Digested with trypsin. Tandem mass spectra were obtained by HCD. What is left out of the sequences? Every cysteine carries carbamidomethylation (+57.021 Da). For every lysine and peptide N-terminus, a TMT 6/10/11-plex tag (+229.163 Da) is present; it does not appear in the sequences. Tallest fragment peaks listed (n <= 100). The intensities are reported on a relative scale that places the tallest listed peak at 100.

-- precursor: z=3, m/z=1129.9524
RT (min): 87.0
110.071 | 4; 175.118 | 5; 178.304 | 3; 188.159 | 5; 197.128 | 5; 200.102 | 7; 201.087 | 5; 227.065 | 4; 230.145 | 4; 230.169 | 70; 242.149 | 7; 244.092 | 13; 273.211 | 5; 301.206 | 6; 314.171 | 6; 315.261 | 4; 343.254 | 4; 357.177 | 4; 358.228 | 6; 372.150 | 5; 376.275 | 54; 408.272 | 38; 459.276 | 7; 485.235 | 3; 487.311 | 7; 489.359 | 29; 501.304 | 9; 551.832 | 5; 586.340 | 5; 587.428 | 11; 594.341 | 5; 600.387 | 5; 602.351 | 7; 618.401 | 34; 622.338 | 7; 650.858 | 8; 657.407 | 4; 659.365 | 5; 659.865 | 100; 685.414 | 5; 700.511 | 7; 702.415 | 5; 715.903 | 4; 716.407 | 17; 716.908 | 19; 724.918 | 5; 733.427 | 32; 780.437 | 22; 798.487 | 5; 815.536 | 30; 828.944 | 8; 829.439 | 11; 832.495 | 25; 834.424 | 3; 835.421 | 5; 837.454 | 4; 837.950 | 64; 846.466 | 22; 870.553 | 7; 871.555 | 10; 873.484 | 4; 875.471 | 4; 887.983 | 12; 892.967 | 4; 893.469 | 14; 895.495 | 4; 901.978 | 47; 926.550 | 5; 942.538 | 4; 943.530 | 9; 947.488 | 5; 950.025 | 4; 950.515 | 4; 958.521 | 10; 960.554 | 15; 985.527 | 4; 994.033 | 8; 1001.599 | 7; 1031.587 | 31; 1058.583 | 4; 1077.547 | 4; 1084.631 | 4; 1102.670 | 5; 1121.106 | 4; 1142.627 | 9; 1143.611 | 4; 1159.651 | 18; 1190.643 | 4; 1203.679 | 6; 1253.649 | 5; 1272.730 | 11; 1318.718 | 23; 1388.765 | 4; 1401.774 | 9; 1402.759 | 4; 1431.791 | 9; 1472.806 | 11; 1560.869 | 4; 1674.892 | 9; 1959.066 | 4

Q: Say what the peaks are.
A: 376.275 y1 +K | 489.359 y2 +L | 618.401 y3 +E | 733.427 y4 +D | 832.495 y5 +V | 960.554 y6 +Q | 1031.587 y7 +A | 1159.651 y8 +Q | 1272.730 y9 +L | 1401.774 y10 +E | 1472.806 y11 +A | 1143.611 y18²⁺ | 587.428 b1 +K | 700.511 b2 +L | 815.536 b3 +D | 408.272 b3²⁺ | 1001.599 b5 +GE | 501.304 b5²⁺ | 551.832 b6²⁺ +T | 602.351 b7²⁺ +T | 1318.718 b8 +D | 659.865 b8²⁺ | 716.407 b9²⁺ +L | 780.437 b10²⁺ +Q | 1674.892 b11 +D | 837.950 b11²⁺ | 901.978 b12²⁺ +Q | 958.521 b13²⁺ +I | 994.033 b14²⁺ +A | 600.387 y3-H2O | 942.538 y6-H2O | 943.530 y6-NH3 | 1142.627 y8-NH3 | 1084.631 b6-H2O | 650.858 b8-H2O²⁺ | 828.944 b11-H2O²⁺ | 829.439 b11-NH3²⁺ | 892.967 b12-H2O²⁺ | 893.469 b12-NH3²⁺ | 985.527 b14-NH3²⁺ | 200.102 int QA | 201.087 int AE | 242.149 int LQ | 244.092 int QD | 314.171 int IAE | 357.177 int DLQ | 372.150 int QDQ | 485.235 int LQDQ | 230.169 tag ion | 716.908 b9²⁺ 13C

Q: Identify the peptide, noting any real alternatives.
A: KLDGETTDLQDQIAELQAQVDELK 0.99

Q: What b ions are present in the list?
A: b1, b2, b3, b5, b6, b7, b8, b9, b10, b11, b12, b13 and b14.